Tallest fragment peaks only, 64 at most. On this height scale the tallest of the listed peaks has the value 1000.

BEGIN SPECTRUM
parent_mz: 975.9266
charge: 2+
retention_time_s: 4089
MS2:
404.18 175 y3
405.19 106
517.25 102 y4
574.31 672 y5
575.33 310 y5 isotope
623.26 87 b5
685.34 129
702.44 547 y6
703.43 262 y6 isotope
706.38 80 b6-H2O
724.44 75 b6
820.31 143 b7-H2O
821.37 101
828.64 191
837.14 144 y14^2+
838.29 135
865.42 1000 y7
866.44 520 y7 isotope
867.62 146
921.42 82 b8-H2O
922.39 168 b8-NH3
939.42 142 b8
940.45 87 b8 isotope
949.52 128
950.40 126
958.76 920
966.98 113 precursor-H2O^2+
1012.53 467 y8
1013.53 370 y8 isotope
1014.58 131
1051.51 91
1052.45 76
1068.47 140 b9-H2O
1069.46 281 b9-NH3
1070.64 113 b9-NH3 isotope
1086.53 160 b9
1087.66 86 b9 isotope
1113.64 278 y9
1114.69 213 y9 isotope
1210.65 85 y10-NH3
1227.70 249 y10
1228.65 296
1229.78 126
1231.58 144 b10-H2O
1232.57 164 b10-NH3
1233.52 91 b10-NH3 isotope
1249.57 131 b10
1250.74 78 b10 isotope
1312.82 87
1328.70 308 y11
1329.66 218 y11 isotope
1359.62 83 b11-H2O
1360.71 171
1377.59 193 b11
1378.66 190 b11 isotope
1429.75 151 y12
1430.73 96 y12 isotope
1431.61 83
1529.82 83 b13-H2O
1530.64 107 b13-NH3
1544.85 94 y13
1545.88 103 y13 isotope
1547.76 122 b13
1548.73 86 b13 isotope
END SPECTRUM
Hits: {"YDQDTTNTFYQGLNDR": "firm"}
Modifications: none
Formula: C83H119N23O32
Calculated mass: 1949.8391 Da
Error: -0.3 ppm
Bond coverage: 12 of 15
From protein: Oligopeptidase F (HNR31_001708, A0A7V9Z6F6)
Residues: 87-102
Stretches of unproven order: Y1-D2, N14-R16

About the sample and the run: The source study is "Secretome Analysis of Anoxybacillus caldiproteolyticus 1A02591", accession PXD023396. Source species: Thermaerobacillus caldiproteolyticus. The sample: strain: 1A02591; material: culture supernatant (secretome); medium: casein medium (0.3% casein, 0.2% yeast extract, artificial seawater, pH 7.5); time: 12 h growth at 55°C; extract: TCA/acetone precipitated proteins, trypsin digest; genome: JAEILW000000000. Proteins were cut into peptides with trypsin. Instrument: LTQ Orbitrap Elite; fragmentation: CID. Fragment tolerance: 0.5 m/z.